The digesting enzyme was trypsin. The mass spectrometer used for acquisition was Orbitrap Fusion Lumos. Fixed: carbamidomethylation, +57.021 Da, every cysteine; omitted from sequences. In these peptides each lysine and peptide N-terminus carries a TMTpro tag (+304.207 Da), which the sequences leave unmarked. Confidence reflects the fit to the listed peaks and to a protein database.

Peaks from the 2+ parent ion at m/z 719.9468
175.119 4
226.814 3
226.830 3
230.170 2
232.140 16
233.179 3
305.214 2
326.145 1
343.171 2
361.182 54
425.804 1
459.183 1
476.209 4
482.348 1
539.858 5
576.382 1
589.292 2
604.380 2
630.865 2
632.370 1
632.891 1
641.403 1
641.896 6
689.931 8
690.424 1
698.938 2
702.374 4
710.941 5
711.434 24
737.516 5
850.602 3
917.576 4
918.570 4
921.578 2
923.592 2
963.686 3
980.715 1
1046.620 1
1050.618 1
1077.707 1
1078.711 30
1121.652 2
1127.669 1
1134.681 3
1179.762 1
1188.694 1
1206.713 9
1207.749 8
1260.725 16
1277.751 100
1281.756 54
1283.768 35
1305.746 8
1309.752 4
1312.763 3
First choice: KLLDEGR [99%]
Mods: only the fixed ones; Molecular formula: C51[13C]14H113N13[15N]4O18; Calculated monoisotopic mass: 1437.8801 Da; Error: -0.7 ppm; Bonds covered: 6 of 6; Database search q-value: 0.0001; Order not shown by the fragments: none
Labelled peaks:
175.119 4 y1+
226.814 3 unknown
226.830 3 unknown
230.170 2 unknown
232.140 16 y2+
233.179 3 unknown
305.214 2 cleaved tag
326.145 1 unknown
343.171 2 y3-H2O+
361.182 54 y3+
425.804 1 unknown
459.183 1 y4-NH3+
476.209 4 y4+
482.348 1 unknown
539.858 5 b4++
576.382 1 unknown
589.292 2 y5+
604.380 2 b5++
630.865 2 unknown
632.370 1 unknown
632.891 1 b6++
641.403 1 unknown
641.896 6 unknown
689.931 8 unknown
690.424 1 unknown
698.938 2 unknown
702.374 4 y6+
710.941 5 prec-H2O++
711.434 24 prec-NH3++
737.516 5 b1+
850.602 3 b2+
917.576 4 unknown
918.570 4 unknown
921.578 2 unknown
923.592 2 unknown
963.686 3 b3+
980.715 1 unknown
1046.620 1 unknown
1050.618 1 unknown
1077.707 1 unknown
1078.711 30 b4+
1121.652 2 unknown
1127.669 1 unknown
1134.681 3 unknown
1179.762 1 a5+
1188.694 1 unknown
1206.713 9 unknown
1207.749 8 b5+
1260.725 16 unknown
1277.751 100 unknown
1281.756 54 unknown
1283.768 35 unknown
1305.746 8 unknown
1309.752 4 unknown
1312.763 3 unknown